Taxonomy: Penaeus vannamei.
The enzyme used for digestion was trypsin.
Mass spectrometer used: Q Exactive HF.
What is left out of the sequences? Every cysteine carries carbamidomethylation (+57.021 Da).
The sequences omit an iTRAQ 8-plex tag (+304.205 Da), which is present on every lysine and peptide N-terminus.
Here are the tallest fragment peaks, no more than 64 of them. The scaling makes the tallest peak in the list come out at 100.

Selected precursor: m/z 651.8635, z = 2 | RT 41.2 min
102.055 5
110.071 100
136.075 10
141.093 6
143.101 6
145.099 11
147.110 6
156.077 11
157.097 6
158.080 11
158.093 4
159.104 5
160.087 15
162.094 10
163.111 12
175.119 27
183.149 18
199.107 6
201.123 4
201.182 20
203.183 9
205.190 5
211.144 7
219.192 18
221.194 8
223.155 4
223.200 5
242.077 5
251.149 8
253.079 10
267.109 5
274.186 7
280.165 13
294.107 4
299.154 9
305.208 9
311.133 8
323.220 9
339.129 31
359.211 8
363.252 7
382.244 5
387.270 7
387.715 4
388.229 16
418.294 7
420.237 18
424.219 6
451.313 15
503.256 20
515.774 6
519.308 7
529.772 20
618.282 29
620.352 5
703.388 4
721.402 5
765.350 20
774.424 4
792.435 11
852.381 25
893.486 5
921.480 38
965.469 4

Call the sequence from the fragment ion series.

Neutral precursor mass: 1301.712 Da, from m/z 651.8635 at charge 2+.

b ladder as read from the N-terminus, with a proton (1.007) as the base:
b1 420.237: +419.230 = D with the terminal +304.21
b2 519.308: +99.071 = V
b3 620.352: +101.044 = T
b4 721.402: +101.050 = T
b5 792.435: +71.033 = A
b6 921.480: +129.045 = E
Going from the last b ion to the whole peptide (MH+ minus water): 363.23 = residues not identified by this step

That gives DVTTAE(363.23 Da); these steps do not settle the rest.

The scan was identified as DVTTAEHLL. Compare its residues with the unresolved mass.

The gap of 363.23 is HLL, calculated 363.227.
Total: 1301.713 Da calculated, 1301.712 Da from the precursor.

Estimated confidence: 0.99
Peak annotations: 110.07: immonium H; 921.48: b6+; 529.77: b7++; 420.24: b1+; 792.44: b5+; 519.31: b2+; 102.06: immonium E; 620.35: b3+; 721.40: b4+; 893.49: a6+; 382.24: y3+; 703.39: b4-H2O+; 774.42: b5-H2O+